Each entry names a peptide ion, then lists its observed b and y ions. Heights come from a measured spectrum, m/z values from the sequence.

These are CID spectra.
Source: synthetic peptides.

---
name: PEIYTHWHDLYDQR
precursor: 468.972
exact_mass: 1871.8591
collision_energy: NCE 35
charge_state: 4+
productMz: [152.092,175.119,209.606,227.103,291.138,303.178,316.151,340.187,347.680,355.503,371.182,378.177,405.193,418.204,423.863,431.540,457.546,464.222,485.895,503.250,511.901,532.751,566.762,566.923,581.268,590.265,592.609,604.298,635.292,646.807,685.815,694.352,728.338,741.357,767.347,785.852,809.379,927.436,946.438,1064.495,1132.517,1179.522,1269.576]
intensity: [1,1,2,5,8,33,1,3,4,1,4,1,1,42,5,43,3,1,3,1,1,12,13,13,68,100,7,2,6,42,3,7,3,1,3,1,2,1,1,1,1,1,1]
annotation: ["y_2^2","y_1","y_3^2","b_2","y_4^2","y_2","y_7^3","b_3","y_5^2","b_8^3","b_6^2","y_8^3","y_6^2","y_3","y_9^3","b_10^3","y_10^3","b_7^2","b_11^3","b_4","y_11^3","b_8^2","y_8^2","b_13^3","y_4","b_9^2","y_13^3","b_5","y_9^2","b_10^2","y_10^2","y_5","b_11^2","b_6","y_11^2","b_12^2","y_6","b_7","y_7","b_8","y_8","b_9","y_9"]

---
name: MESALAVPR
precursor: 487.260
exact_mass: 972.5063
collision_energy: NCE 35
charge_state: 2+
productMz: [175.119,261.090,272.172,278.184,348.122,357.219,371.240,419.159,421.740,442.277,532.244,555.361,603.281,626.398,702.349,713.430,799.402,842.473]
intensity: [3,46,44,1,16,2,44,11,2,72,28,36,25,13,24,100,1,10]
annotation: ["y_1","b_2","y_2","y_5^2","b_3","y_7^2","y_3","b_4","y_8^2","y_4","b_5","y_5","b_6","y_6","b_7","y_7","b_8","y_8"]

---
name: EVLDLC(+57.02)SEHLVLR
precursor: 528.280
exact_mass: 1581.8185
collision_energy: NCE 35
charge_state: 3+
productMz: [175.119,229.118,288.203,319.211,342.202,383.732,387.271,427.248,457.229,500.355,507.263,563.805,570.313,598.784,621.319,637.414,677.861,727.395,730.344,766.457,817.376,853.489,1083.478,1196.562]
intensity: [1,7,2,2,2,3,1,29,2,8,66,77,1,1,100,1,39,3,1,1,1,1,1,1]
annotation: ["y_1","b_2","y_2","y_5^2","b_3","y_6^2","y_3","y_7^2","b_4","y_4","y_8^2","y_9^2","b_5","b_10^2","y_10^2","y_5","y_11^2","y_12^2","b_6","y_6","b_7","y_7","b_9","b_10"]

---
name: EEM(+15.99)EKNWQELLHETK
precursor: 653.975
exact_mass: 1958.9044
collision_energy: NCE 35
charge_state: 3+
productMz: [248.160,257.635,259.092,314.177,332.136,370.719,377.203,389.158,406.128,435.240,482.197,499.269,514.262,535.170,546.227,592.309,610.748,627.346,649.330,663.265,667.290,713.378,740.430,777.308,777.899,792.362,851.417,856.883,869.473,907.407,915.938,963.388,997.531,1091.446,1183.611,1220.489,1446.657]
intensity: [21,2,2,1,1,6,5,2,2,7,2,11,32,4,8,20,31,100,8,2,5,25,30,6,23,14,34,47,37,16,3,3,8,3,1,1,1]
annotation: ["y_2","y_4^2","b_2","y_5^2","b_5^2","y_6^2","y_3","b_6^2","b_3","y_7^2","b_7^2","y_8^2","y_4","b_4","b_8^2","y_9^2","b_9^2","y_5","y_10^2","b_5","b_10^2","y_11^2","y_6","b_6","y_12^2","b_12^2","y_13^2","b_13^2","y_7","b_14^2","y_14^2","b_7","y_8","b_8","y_9","b_9","b_11"]

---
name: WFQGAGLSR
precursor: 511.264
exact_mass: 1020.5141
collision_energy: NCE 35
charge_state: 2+
productMz: [175.119,216.632,252.150,262.151,280.661,334.155,344.690,375.235,418.225,432.257,462.214,503.294,519.235,560.315,590.272,647.294,688.374,760.378,835.442,847.410]
intensity: [1,1,1,3,1,13,2,1,1,9,9,100,1,31,3,1,50,1,5,1]
annotation: ["y_1","y_4^2","y_5^2","y_2","y_6^2","b_2","y_7^2","y_3","y_8^2","y_4","b_3","y_5","b_4","y_6","b_5","b_6","y_7","b_7","y_8","b_8"]

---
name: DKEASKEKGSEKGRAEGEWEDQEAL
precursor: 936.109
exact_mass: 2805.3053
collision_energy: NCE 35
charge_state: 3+
productMz: [330.172,332.182,373.172,444.209,458.740,460.240,487.251,531.241,575.267,595.288,659.336,704.310,745.331,765.897,788.378,801.416,809.379,865.937,873.900,890.389,894.448,916.473,917.416,945.927,958.969,973.495,1009.974,1019.432,1052.009,1060.527,1074.496,1076.453,1116.530,1138.543,1174.043,1189.570,1205.496,1238.073,1276.533,1282.099,1302.594,1317.664,1338.113,1346.146,1374.686,1432.634,1489.655,1617.750,1746.793,1833.825,1890.846,1916.931]
intensity: [1,1,6,4,1,6,1,2,2,4,9,1,9,5,10,7,10,28,1,7,5,9,10,4,23,5,11,1,24,2,9,5,65,3,100,7,1,31,1,25,18,2,5,1,1,1,4,1,1,1,1,1]
annotation: ["b_6^2","y_3","b_3","b_4","b_8^2","y_4","b_9^2","b_5","y_5","b_11^2","b_6","y_6","y_13^2","b_14^2","b_7","b_15^2","y_14^2","b_16^2","y_15^2","y_7","b_17^2","b_8","y_16^2","y_17^2","b_18^2","b_9","y_18^2","y_8","b_19^2","b_10","y_19^2","y_9","b_20^2","y_20^2","b_21^2","b_11","y_10","b_22^2","y_11","y_23^2","b_23^2","b_12","b_24^2","y_24^2","b_13","y_12","y_13","y_14","y_15","y_16","y_17","b_18"]